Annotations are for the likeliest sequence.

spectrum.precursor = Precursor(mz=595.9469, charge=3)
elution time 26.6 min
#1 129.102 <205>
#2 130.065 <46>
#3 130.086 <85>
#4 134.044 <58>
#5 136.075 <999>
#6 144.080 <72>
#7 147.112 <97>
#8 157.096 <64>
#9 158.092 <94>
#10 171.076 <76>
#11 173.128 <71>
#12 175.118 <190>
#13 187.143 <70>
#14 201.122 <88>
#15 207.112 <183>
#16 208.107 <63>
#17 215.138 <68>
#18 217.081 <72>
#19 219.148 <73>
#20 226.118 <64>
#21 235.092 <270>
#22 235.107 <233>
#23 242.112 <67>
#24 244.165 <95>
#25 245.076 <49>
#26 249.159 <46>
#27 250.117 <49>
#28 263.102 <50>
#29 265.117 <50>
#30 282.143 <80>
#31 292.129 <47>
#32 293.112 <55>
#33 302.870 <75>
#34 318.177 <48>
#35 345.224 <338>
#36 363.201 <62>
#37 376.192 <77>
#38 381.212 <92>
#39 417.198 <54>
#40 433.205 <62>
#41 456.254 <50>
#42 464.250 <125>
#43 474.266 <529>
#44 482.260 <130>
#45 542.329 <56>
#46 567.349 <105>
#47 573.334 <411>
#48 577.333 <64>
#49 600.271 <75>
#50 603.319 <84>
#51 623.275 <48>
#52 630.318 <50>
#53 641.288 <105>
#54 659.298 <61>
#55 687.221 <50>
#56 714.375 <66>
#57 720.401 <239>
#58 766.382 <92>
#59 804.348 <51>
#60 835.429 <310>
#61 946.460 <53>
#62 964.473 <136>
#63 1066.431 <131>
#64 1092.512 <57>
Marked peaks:
| m/z | ion |
|---|---|
| 136.075 | imm. Y |
| 158.092 | y1-NH3 |
| 175.118 | y1 |
| 217.081 | internal DT |
| 235.107 | internal DF-CO |
| 242.112 | b4-H2O++ |
| 245.076 | internal ED |
| 263.102 | internal DF |
| 265.117 | internal TY |
| 293.112 | internal YE |
| 345.224 | y3 |
| 433.205 | internal FVEG |
| 456.254 | y4-H2O |
| 474.266 | y4 |
| 573.334 | y5 |
| 641.288 | b6-H2O |
| 659.298 | b6 |
| 720.401 | y6 |
| 804.348 | b7-H2O |
| 835.429 | y7 |
| 946.460 | y8-H2O |
| 964.473 | y8 |
| 1066.431 | b9 |
Peptide: (ac)-NKDTGTYEDFVEGLR, probability 0.90; else NK(ac)DTGTYEDFVEGLR, probability 0.10
Too few site-determining ions to place the modification firmly.
Elemental formula: C77H116N20O29
Theoretical neutral mass: 1784.8217 Da
Error: -1.6 ppm
Matched intensity: 56%
Protein match: Myosin light chain 3 (Myl3, P09542)
Location: 133-147
Taxon: Mus musculus

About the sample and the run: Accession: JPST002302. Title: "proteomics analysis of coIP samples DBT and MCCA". Species of origin: Mus musculus. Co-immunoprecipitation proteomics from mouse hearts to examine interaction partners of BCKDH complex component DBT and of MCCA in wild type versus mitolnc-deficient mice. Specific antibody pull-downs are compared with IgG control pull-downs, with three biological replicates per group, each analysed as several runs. The sample: genotype: wild type; treatment: anti-MCCA antibody pull-down. The proteins had been digested by trypsin. Run on Q Exactive, fragmented with HCD.